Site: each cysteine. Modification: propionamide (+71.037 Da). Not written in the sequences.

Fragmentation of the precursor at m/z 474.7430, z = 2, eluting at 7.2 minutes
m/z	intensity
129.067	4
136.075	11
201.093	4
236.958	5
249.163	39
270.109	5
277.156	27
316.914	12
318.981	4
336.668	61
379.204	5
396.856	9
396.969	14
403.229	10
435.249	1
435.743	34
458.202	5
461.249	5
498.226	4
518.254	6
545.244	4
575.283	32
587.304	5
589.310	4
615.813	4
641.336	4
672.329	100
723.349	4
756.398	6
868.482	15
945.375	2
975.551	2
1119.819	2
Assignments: 403.229 y3+; 518.254 y4+; 575.283 y5+; 672.329 y6+; 336.668 y6++; 277.156 b2+; 641.336 b6-H2O+; 249.163 a2+; 270.109 int PGD; 136.075 imm(Y)
Best hit: LYPGDLDR (98%)
Mods: none; Explained intensity: 66%; Bonds covered: 4 of 7; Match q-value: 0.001; Protein: Alpha-1,4 glucan phosphorylase (sf1, A0A8C4HS23); Organism: Dicentrarchus labrax; Measured neutral mass: 947.471 Da

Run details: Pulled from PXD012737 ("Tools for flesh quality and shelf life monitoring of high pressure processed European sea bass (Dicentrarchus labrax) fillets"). Species sampled: Dicentrarchus labrax. Conditions of this sample: run type: pooled QC. Digest: trypsin. The instrument was TripleTOF 5600.